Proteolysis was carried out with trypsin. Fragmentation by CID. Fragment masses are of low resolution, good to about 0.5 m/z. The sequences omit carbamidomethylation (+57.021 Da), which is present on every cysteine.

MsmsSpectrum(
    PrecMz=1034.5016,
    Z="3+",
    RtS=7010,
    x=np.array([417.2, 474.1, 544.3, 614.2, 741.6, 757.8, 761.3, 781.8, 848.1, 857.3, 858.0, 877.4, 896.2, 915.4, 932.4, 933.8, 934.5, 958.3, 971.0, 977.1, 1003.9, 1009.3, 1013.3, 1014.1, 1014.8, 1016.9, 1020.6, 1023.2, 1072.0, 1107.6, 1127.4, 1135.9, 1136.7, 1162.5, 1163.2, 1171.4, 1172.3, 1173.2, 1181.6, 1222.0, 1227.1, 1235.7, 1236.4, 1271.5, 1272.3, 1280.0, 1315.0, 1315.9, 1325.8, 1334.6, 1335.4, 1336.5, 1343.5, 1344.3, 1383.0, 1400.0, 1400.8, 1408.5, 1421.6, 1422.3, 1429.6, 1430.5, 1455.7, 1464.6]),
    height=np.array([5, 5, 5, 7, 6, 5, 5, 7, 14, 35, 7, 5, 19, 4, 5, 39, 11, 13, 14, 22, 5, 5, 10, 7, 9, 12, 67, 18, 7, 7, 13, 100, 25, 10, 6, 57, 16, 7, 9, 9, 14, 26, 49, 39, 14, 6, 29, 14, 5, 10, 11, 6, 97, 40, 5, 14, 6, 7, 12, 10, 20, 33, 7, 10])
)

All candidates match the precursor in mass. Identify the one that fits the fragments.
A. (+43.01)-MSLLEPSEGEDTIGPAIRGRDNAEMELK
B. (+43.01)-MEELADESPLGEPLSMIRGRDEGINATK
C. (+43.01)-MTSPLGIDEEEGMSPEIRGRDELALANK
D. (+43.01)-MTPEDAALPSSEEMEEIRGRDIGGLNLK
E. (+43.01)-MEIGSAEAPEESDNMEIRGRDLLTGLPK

Final answer: E, (+43.01)-MEIGSAEAPEESDNMEIRGRDLLTGLPK.

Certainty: 85%
Peak assignments: 1135.9 -> y20++ | 1343.5 -> y25++ | 1171.4 -> y21++ | 1344.3 -> b24++ | 1271.5 -> y23++ | 933.8 -> y26+++ | 857.3 -> y15++ | 1315.0 -> y24++ | 1235.7 -> y22++ | 1429.6 -> b26++ | 896.2 -> y25+++ | 1400.0 -> y26++ | 848.1 -> y15-H2O++ or y23+++ | 958.3 -> y17++ | 1016.9 -> b18++ | 1464.6 -> y27++ | 614.2 -> b6-H2O | 741.6 -> y7 | 761.3 -> b7 | 417.2 -> b3 | 474.1 -> b4